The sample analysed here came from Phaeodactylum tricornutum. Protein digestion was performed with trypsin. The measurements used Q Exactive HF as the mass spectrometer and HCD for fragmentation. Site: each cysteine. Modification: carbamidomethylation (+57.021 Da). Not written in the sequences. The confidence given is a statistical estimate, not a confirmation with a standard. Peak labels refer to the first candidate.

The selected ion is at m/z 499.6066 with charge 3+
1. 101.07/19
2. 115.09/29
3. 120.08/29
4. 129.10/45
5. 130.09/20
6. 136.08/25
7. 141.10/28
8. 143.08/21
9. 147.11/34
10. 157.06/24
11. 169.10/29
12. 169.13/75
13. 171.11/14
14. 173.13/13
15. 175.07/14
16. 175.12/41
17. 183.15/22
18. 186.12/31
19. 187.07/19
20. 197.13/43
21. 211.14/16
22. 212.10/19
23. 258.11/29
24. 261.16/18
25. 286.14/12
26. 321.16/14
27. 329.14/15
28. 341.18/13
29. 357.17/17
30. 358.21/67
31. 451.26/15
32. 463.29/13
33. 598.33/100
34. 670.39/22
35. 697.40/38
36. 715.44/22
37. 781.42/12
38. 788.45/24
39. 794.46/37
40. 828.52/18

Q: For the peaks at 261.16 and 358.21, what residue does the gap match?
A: That is a gap of 97.05, so it matches proline (P) (residue mass 97.05).

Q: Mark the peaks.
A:
  101.07 Imm-Q
  115.09 a2
  129.10 y1-H2O
  130.09 y1-NH3
  143.08 b2
  147.11 y1
  258.11 b3
  261.16 y2
  286.14 internal DAV
  329.14 b4
  341.18 y3-NH3
  357.17 internal ADAV
  358.21 y3
  670.39 y6
  781.42 y7-NH3

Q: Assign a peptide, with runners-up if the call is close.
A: AADAVASLQAQLPNK
ID confidence: firm, 99%

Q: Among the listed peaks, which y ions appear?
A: y1, y2, y3 and y6.

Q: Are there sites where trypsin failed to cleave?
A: There are none.

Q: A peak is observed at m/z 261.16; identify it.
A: m/z 261.16 corresponds to y2, i.e. the last 2 residues (NK), charge 1+.